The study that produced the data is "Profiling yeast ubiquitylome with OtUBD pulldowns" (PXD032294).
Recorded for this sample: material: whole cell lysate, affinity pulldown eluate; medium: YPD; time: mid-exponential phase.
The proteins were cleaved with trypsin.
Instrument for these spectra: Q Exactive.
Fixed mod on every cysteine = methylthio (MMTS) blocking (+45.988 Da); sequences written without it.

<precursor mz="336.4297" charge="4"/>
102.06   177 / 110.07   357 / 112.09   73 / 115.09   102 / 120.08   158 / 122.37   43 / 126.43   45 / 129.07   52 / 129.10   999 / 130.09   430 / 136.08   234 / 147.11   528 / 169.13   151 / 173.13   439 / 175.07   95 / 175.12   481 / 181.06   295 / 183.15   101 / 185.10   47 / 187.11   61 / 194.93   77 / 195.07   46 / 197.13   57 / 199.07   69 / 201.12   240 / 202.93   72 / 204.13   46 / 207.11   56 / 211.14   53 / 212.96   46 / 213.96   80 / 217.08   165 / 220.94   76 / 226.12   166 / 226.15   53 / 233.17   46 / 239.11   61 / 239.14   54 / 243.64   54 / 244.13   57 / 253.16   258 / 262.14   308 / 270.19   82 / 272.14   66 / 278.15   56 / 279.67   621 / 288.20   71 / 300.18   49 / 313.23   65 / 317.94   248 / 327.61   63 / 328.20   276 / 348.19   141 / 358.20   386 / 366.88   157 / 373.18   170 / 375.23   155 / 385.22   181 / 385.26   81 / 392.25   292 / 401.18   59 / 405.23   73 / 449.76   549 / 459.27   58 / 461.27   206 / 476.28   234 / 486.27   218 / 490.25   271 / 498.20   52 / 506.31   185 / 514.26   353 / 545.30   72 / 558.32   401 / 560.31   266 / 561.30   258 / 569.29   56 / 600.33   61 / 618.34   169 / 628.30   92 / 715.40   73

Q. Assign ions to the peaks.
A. y1 at 147.11; y2 at 262.14; y3 at 375.23; y4 at 490.25; y5 at 618.34; y6 at 715.40; y6 2+ at 358.20; y6 3+ at 239.14; b2 at 270.19; b3 at 385.22; b4 at 514.26; b5 at 628.30; y1-H2O at 129.10; y1-NH3 at 130.09; y2-H2O at 244.13; y5-H2O at 600.33; b2-NH3 at 253.16; a4 at 486.27; int RDE at 401.18; int PKDLD at 569.29; Imm-E at 102.06; Imm-R-NH3 at 112.09

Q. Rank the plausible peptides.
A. LRDENPKDLDK
Match probability: 99%
Not ruled out: none

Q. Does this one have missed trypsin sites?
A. Cleavage was missed after R2 and K7, for a total of 2.